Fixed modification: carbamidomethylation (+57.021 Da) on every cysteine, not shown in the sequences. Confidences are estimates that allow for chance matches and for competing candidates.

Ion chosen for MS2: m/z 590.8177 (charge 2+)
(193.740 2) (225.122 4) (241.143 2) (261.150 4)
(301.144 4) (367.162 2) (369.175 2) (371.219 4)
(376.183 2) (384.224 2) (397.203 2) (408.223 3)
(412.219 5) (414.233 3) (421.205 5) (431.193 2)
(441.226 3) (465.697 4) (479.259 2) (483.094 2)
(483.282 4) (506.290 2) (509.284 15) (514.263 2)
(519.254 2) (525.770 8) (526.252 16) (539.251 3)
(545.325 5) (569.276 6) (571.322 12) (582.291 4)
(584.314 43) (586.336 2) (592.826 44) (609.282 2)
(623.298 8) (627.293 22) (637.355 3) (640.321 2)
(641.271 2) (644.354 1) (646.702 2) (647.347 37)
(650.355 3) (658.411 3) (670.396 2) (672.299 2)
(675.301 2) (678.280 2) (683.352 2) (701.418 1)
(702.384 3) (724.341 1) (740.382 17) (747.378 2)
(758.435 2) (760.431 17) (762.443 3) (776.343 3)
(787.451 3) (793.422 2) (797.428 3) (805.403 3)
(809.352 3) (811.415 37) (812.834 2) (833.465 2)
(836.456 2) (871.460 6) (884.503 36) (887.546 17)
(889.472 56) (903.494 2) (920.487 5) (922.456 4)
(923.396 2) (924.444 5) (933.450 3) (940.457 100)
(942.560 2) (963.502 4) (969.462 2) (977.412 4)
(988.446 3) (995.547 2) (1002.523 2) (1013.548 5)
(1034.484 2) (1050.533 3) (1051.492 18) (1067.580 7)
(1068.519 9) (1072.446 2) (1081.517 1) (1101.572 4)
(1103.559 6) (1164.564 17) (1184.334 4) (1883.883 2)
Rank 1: YKELPAAFGGK
Certainty: confident
Modified residues: none
Formula: C56H85N13O15
Calculated monoisotopic mass: 1179.6288 Da
Backbone bonds with an ion: 7 of 10
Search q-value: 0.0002
Organism: Periconia digitata
Measured neutral mass: 1179.621 Da
Residues the ladder does not order: P5-A6, G9-K11
Interpreted peaks:
261.150  y3
408.223  y4
421.205  b3
479.259  y5
509.284  y10++
647.347  y7
702.384  b6
760.431  y8
871.460  y9-H2O
889.472  y9
920.487  b8
Probably mixed in: IQEAIDTYTK (2+, m/z 591.30): y5 627.293, y6 740.382, y7 811.415, y8 940.457, y9 1068.519

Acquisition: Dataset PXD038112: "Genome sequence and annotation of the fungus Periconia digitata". The sample material stems from Periconia digitata. Sample details: strain: Y3 (CNCM I-4278); material: mycelium. The proteins underwent trypsin digestion. MS used: timsTOF Pro.